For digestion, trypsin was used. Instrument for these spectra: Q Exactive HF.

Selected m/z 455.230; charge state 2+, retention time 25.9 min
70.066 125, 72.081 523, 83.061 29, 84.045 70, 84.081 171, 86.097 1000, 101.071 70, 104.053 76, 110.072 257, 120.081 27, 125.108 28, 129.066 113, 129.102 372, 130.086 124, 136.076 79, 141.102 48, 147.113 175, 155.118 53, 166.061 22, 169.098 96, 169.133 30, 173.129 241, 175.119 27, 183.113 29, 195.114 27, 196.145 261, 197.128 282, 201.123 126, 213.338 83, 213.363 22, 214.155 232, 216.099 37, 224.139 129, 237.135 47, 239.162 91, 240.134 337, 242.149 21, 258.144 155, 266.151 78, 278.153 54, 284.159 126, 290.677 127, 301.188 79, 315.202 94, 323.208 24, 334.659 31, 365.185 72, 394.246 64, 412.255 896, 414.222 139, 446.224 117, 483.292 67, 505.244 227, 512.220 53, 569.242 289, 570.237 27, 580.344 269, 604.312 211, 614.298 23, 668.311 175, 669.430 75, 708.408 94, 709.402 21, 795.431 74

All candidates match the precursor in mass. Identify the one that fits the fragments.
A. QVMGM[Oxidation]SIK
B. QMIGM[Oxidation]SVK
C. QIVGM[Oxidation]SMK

Answer: C
Matches among the b and y ions: 1 for A, 1 for B and 8 for C.

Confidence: very high, 99%
Ion assignments: imm V 72.081, imm Q-NH3 84.045, imm K-NH3 84.081, imm L/I 86.097, a1 101.071, imm M 104.053, y1-H2O 129.102, y1-NH3 130.086, y1 147.113, a2 214.155, b2-H2O 224.139, b2 242.149, y2 278.153, b3-H2O 323.208, y6++ 334.659, y3 365.185, precursor-H2O++ 446.224, y5-CH4SO 505.244, y4 512.220, y5 569.242, y6-CH4SO 604.312, b6-H2O 614.298, y6 668.311